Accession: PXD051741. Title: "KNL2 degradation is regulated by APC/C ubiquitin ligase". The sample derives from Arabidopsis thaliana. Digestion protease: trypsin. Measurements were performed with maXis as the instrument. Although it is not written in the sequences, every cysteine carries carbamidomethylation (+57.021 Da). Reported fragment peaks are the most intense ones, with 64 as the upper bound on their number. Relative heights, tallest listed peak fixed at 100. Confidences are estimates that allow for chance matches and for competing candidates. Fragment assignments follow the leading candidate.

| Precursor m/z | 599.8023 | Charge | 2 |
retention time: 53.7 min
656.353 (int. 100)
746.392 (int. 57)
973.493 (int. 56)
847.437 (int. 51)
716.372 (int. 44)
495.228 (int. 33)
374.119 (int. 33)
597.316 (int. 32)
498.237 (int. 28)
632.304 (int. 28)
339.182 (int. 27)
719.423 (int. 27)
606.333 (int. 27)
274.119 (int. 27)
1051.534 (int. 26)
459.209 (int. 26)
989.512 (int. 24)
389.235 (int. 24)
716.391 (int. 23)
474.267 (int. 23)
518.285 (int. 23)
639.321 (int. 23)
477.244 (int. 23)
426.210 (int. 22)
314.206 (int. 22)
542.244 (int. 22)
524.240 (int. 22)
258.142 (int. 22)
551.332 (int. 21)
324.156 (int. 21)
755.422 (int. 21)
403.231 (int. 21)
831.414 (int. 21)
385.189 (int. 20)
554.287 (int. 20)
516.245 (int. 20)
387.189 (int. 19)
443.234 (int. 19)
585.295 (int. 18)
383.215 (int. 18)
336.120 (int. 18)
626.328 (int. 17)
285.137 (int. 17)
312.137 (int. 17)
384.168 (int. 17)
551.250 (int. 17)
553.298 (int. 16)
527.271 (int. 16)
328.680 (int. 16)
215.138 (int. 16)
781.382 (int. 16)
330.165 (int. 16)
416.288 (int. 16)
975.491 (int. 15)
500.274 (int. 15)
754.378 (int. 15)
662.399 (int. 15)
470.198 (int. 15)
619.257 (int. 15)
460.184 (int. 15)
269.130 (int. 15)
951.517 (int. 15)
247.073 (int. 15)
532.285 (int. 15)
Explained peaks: 389.235 is y3, 518.285 is y4, 746.392 is y6, 847.437 is y7, 1051.534 is y9, 500.274 is y4-H2O
Likeliest peptide: FGFTLDEELK (90%)
Chemical formula: C56H83N11O18
Monoisotopic mass: 1197.5918 Da
Share of listed intensity explained: 13%
Bonds covered: 5 of 9
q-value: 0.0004
Likely also present: ILSMVPPWTR, charge 2, m/z 600.33; its peaks: 314.206 is b3, 656.353 is y5, 755.422 is y6, 973.493 is y8